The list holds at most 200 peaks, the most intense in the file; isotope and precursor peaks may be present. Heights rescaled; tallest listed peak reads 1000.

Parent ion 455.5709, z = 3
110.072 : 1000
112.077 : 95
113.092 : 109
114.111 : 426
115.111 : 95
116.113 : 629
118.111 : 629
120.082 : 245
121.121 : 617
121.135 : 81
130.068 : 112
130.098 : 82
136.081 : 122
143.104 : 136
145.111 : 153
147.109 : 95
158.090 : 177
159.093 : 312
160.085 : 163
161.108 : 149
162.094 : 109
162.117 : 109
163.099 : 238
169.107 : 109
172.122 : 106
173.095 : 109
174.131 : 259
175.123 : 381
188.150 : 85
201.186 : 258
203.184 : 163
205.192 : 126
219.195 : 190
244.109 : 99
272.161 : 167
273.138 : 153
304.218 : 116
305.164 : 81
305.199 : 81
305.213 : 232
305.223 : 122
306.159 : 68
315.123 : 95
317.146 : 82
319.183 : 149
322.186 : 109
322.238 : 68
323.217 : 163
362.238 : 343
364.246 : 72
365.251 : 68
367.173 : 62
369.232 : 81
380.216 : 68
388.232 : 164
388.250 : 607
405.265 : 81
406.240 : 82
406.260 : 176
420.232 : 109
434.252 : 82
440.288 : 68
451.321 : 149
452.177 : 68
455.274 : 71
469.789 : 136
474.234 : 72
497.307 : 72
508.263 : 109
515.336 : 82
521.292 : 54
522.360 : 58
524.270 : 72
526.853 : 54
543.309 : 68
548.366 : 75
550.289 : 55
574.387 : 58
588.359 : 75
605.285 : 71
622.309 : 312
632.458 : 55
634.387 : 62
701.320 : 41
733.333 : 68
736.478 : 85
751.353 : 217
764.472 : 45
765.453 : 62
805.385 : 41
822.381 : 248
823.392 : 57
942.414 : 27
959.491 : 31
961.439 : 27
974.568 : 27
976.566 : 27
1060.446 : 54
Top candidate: (itraq8)-THAENWFR, 0.99
Formula: C55[13C]7H89N18[15N]O16 | Mass error: -2.3 ppm | Matched intensity: 41% | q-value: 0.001 | Protein: C2H2-type domain-containing protein (ZNF512B, A0ABI7WSN9) | Organism: Felis catus | Measured neutral mass: 1363.691 Da | Residues whose order the peaks leave open: F7-R8
Peaks accounted for:
  110.072 H immonium
  114.111 reporter
  115.111 reporter
  116.113 reporter
  118.111 reporter
  121.121 reporter
  158.090 y1-NH3
  159.093 W immonium
  272.161 b2++
  305.164 y2-NH3
  305.213 cleaved tag
  322.186 y2
  367.173 y5-H2O++
  406.260 b1
  508.263 y3
  543.309 b2
  605.285 y4-NH3
  622.309 y4
  733.333 y5-H2O
  751.353 y5
  822.381 y6
  942.414 y7-NH3

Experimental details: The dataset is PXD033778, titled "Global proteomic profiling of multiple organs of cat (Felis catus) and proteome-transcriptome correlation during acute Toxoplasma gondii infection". Sample source (organism): Felis catus. Sample details: time: 7 days post-infection. Enzymatic digestion was performed using trypsin. MS used: TripleTOF 5600.